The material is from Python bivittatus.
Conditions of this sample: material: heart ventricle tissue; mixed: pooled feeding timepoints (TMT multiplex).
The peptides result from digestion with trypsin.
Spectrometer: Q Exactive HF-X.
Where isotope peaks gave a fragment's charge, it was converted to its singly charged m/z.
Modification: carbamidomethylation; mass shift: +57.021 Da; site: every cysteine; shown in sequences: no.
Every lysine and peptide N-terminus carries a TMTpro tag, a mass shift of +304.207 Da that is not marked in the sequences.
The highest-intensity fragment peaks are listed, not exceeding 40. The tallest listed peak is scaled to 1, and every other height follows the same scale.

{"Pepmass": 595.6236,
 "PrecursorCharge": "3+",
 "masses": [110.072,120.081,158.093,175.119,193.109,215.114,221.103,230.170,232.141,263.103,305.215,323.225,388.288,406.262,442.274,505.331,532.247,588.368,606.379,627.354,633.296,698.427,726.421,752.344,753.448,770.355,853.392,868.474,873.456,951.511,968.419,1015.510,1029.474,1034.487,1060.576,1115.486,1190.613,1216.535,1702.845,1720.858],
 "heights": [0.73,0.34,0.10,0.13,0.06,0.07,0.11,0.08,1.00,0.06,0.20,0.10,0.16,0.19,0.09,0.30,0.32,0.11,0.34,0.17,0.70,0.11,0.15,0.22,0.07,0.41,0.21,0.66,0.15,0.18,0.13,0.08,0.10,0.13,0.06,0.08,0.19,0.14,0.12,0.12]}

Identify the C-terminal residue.
Arginine, i.e. R.

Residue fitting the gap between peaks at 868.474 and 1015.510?
For a gap of 147.036, the match is methionine (M) with oxidation, with residue mass 147.035.

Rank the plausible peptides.
1) TVTFDM[Oxidation]HTNADGR, 0.99

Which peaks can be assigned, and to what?
110.072,imm H
120.081,imm F
158.093,y_1-NH3
175.119,y_1
215.114,y_2-NH3
232.141,y_2
263.103,internal FD
305.215,tag ion
406.262,b_1
505.331,b_2
532.247,y_5
588.368,b_3-H2O
606.379,b_3
633.296,y_6
752.344,y_7-H2O
753.448,b_4
770.355,y_7
853.392,y_8-CH4SO
868.474,b_5
951.511,b_6-CH4SO
968.419,y_9-CH4SO
1015.510,b_6
1115.486,y_10-CH4SO
1216.535,y_11-CH4SO

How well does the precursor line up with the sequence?
We calculate m/z 595.6234, so the error is +0.3 ppm.